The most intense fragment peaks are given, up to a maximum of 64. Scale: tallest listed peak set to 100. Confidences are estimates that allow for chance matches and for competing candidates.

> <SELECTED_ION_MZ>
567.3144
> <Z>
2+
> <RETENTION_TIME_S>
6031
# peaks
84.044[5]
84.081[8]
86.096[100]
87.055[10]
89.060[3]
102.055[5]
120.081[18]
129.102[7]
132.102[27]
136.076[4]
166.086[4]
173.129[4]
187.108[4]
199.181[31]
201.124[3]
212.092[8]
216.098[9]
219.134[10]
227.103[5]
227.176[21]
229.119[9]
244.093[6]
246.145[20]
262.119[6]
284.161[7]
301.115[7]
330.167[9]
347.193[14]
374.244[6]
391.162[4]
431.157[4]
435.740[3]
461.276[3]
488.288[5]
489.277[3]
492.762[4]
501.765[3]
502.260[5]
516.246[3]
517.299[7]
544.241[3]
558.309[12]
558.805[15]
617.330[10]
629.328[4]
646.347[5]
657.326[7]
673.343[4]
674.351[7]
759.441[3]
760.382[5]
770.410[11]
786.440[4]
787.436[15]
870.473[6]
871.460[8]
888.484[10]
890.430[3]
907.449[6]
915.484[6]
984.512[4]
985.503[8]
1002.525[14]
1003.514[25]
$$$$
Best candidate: LLFNEGLTNL [very high]
Molecular formula: C52H84N12O16
Theoretical neutral mass: 1132.6128 Da
Bonds covered: 8 of 9
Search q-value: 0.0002
Organism: Homo sapiens
Assignments: y1 132.10 | y2 246.15 | y3 347.19 | y5 517.30 | y6 646.35 | y7 760.38 | y8 907.45 | b2 227.18 | b3 374.24 | b4 488.29 | b5 617.33 | b6 674.35 | b7 787.44 | b8 888.48 | b9 1002.53 | y2-NH3 229.12 | y3-NH3 330.17 | y8-NH3 890.43 | y9-NH3 1003.51 | b6-NH3 657.33 | b7-NH3 770.41 | b8-H2O 870.47 | b8-NH3 871.46 | b9-H2O 984.51 | b9-NH3 985.50 | a2 199.18 | a7 759.44 | precursor-H2O²⁺ 558.31 | precursor-NH3²⁺ 558.81 | int. TN 216.10 | int. NE 244.09 | int. FN 262.12 | int. NEG 301.12 | int. FNE 391.16 | imm E-H2O 84.04 | imm L/I 86.10 | imm N 87.06 | imm E 102.06 | imm F 120.08

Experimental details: This sample is of Homo sapiens origin. Sample details: run type: fraction series; strain: SK-N-MC expressing HLA-A*02:01; material: cells; health: Ewing sarcoma; treatment: interferon gamma; dose: 100 IU/mL; time: 24 h; extract: HLA class I peptides (bb7.2 immunoprecipitation); fraction: 3. Prep note: protease digestion skipped. Instrument and fragmentation method: Orbitrap Fusion, HCD.